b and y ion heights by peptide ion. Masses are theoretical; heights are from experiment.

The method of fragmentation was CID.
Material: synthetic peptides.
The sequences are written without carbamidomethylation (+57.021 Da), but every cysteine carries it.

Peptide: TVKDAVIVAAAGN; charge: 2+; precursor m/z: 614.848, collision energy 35
190.082[4] y2+|201.123[3] b2+|261.119[13] y3+|329.218[4] b3+|332.156[13] y4+|403.194[45] y5+|413.755[14] b8++|449.274[8] b9++|484.792[49] b10++|502.262[55] y6+
515.282[18] b5+|520.311[21] b11++|548.822[58] b12++|564.325[5] y12++|615.346[1] y7+|714.414[10] y8+|727.435[51] b7+|826.503[100] b8+|897.540[32] b9+|968.578[30] b10+
1028.573[9] y11+|1039.615[19] b11+|1096.636[22] b12+

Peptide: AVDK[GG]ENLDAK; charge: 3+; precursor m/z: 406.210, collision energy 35
147.113[3] y1+|171.113[35] b2+|218.150[29] y2+|223.634[1] y4++|264.642[4] b4++|280.656[5] y5++|286.140[5] b3+|329.164[10] b5++|333.177[28] y3+|345.177[1] y6++
386.185[7] b6++|442.727[10] b7++|446.261[22] y4+|466.246[13] y7++|500.241[20] b8++|523.759[100] y8++|528.278[3] b4+|560.304[21] y5+|573.293[13] y9++|657.320[5] b5+
689.346[8] y6+|771.363[2] b6+

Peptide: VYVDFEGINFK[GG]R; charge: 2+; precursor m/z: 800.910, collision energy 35
263.139[16] b2+|362.207[10] b3+|417.257[15] y2+|477.234[10] b4+|489.262[2] y7++|562.796[12] y8++|564.325[26] y3+|620.309[14] y9++|624.303[7] b5+|669.844[55] y10++
678.368[91] y4+|751.375[16] y11++|753.345[19] b6+|791.452[26] y5+|810.367[4] b7+|848.474[100] y6+|923.451[20] b8+|977.516[56] y7+|1037.494[5] b9+|1124.585[32] y8+
1184.562[6] b10+|1239.612[40] y9+|1338.680[15] y10+|1426.700[9] b11+

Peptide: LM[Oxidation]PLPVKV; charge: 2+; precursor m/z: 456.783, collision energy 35
246.181[2] y2+|261.127[32] b2+|326.723[1] y6++|398.243[1] b7++|400.241[2] y7++|442.302[5] y4+|471.264[3] b4+|652.439[100] y6+|667.385[8] b6+

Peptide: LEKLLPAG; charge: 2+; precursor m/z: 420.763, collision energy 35
147.076[2] y2+|242.660[3] b4++|243.134[31] b2+|244.129[96] y3+|347.729[13] b6++|357.213[15] y4+|364.221[17] y7++|371.229[6] b3+|383.247[84] b7++|470.297[4] y5+
484.313[12] b4+|597.397[91] b5+|598.392[100] y6+|694.450[5] b6+|727.435[15] y7+|765.487[3] b7+

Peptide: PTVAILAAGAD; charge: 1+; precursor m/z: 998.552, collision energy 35
298.176[1] b3+|369.213[7] b4+|482.297[11] b5+|517.262[6] y6+|595.381[21] b6+|630.346[3] y7+|666.419[33] b7+|701.383[5] y8+|737.456[63] b8+|794.477[62] b9+
865.514[100] b10+

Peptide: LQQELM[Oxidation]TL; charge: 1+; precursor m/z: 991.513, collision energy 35
370.208[5] b3+|380.185[3] y3+|493.269[10] y4+|499.251[22] b4+|612.335[58] b5+|622.312[7] y5+|750.370[45] y6+|759.371[88] b6+|860.418[100] b7+|878.429[5] y7+

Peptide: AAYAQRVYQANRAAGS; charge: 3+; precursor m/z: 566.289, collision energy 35
234.108[1] y3+|305.146[2] y4+|306.145[8] b3+|323.667[1] y7++|331.174[4] b6++|377.182[7] b4+|380.709[11] b7++|387.696[4] y8++|461.247[3] y5+|462.240[16] b8++
469.228[11] y9++|505.241[3] b5+|518.762[90] y10++|526.270[19] b9++|575.290[9] y6+|596.813[18] y11++|618.810[3] b11++|646.327[20] y7+|660.842[26] y12++|661.342[29] b6+
696.361[72] y13++|732.379[14] b13++|760.410[12] b7+|767.897[100] b14++|774.385[16] y8+|777.892[63] y14++|796.408[37] b15++|813.411[2] y15++|923.473[4] b8+|937.449[9] y9+

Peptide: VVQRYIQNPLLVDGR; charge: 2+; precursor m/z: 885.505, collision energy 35
347.167[4] y3+|446.236[3] y4+|483.304[4] b4+|501.280[2] b8++|549.806[2] b9++|559.320[5] y5+|606.348[2] b10++|646.367[1] b5+|672.404[2] y6+|722.407[2] y12++
759.451[4] b6+|769.457[21] y7+|769.938[7] b13++|786.436[2] y13++|1001.553[20] b8+|1011.558[10] y9+|1098.605[1] b9+|1124.642[9] y10+|1211.690[7] b10+|1287.706[14] y11+
1324.774[9] b11+|1423.842[7] b12+|1538.869[100] b13+|1595.890[3] b14+

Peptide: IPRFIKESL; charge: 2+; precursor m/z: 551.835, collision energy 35
219.134[13] y2+|257.660[2] b4++|348.177[4] y3+|367.245[4] b3+|378.250[7] b6++|442.771[67] b7++|446.766[4] y7++|476.271[22] y4+|486.287[64] b8++|495.293[100] y8++
514.314[7] b4+|627.398[29] b5+|736.424[4] y6+|755.493[53] b6+|884.535[24] b7+|892.525[2] y7+|971.567[11] b8+|989.578[7] y8+

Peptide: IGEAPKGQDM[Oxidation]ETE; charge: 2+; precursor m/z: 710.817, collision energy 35
249.108[12] y2+|300.155[6] b3+|371.193[28] b4+|378.151[6] y3+|468.245[2] b5+|522.245[4] b10++|525.186[20] y4+|561.243[15] y10++|586.766[22] b11++|596.340[15] b6+
625.764[9] y11++|637.290[100] b12++|640.213[7] y5+|653.362[3] b7+|654.275[11] y12++|768.272[2] y6+|781.420[19] b8+|825.293[12] y7+|896.447[29] b9+|953.388[3] y8+
1043.483[18] b10+|1050.441[77] y9+|1121.478[19] y10+|1172.525[35] b11+|1273.573[3] b12+|1307.542[2] y12+

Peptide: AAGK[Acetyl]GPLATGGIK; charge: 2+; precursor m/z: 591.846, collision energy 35
273.666[1] y6++|370.208[23] b4+|374.240[6] y4+|427.230[11] b5+|475.287[13] y5+|492.298[12] y10++|520.809[50] y11++|546.325[10] y6+|556.327[7] y12++|637.367[4] b7+
708.404[5] b8+|756.461[34] y8+|809.452[2] b9+|813.483[100] y9+|983.588[1] y10+|1036.579[5] b12+|1040.610[4] y11+

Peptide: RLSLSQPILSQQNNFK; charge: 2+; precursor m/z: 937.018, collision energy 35
294.181[3] y2+|357.224[3] b3+|408.224[5] y3+|470.309[8] b4+|504.814[3] b9++|522.267[10] y4+|557.341[12] b5+|650.326[9] y5+|658.852[4] y11++|676.388[2] b12++
685.399[96] b6+|702.367[5] y12++|733.410[4] b13++|758.910[1] y13++|778.384[9] y6+|782.452[7] b7+|790.431[6] b14++|863.965[23] b15++|865.416[55] y7+|895.536[69] b8+
978.500[34] y8+|1008.620[100] b9+|1091.584[2] y9+|1095.652[29] b10+|1188.637[62] y10+|1223.711[31] b11+|1316.696[3] y11+|1351.769[26] b12+|1403.728[9] y12+|1465.812[15] b13+
1516.812[2] y13+|1579.855[16] b14+|1603.844[2] y14+|1716.928[2] y15+|1726.923[5] b15+

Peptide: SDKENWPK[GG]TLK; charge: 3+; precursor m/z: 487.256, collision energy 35
147.113[3] y1+|203.066[6] b2+|260.197[4] y2+|331.161[3] b3+|350.721[90] y5++|361.245[11] y3+|380.667[35] b6++|429.193[6] b7++|443.761[22] y6++|460.204[4] b4+
500.782[1] y7++|550.262[4] b8++|574.247[19] b5+|600.786[5] b9++|603.382[17] y4+|629.351[34] y9++|657.328[10] b10++|686.865[7] y10++|700.435[100] y5+|760.326[27] b6+